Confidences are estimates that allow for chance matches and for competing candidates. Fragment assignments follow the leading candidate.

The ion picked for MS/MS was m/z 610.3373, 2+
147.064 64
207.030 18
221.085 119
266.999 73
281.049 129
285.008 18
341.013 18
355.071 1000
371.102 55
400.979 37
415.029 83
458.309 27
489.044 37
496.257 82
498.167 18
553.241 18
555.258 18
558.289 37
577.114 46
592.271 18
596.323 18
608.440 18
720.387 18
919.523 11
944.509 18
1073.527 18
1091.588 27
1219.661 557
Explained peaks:
mz,ion
720.387,y6
919.523,y8 +AK
1091.588,y10 +GD
944.509,b9
1219.661,p
Leading candidate: KGDAKPAYLEK (high)
Mods: none; Theoretical neutral mass: 1218.6608 Da; Share of listed intensity explained: 24%; Cleavages seen: 4 of 10; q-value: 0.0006; Residues the ladder does not order: G2-D3, A4-K5, P6-L9, E10-K11

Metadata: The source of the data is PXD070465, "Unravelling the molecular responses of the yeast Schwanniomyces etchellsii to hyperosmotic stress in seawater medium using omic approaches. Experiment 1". Experimental condition: organism: Schwanniomyces etchellsii; strain: CECT 11406; material: yeast cells. The peptides result from digestion with trypsin. MS/MS acquired on TripleTOF 6600+.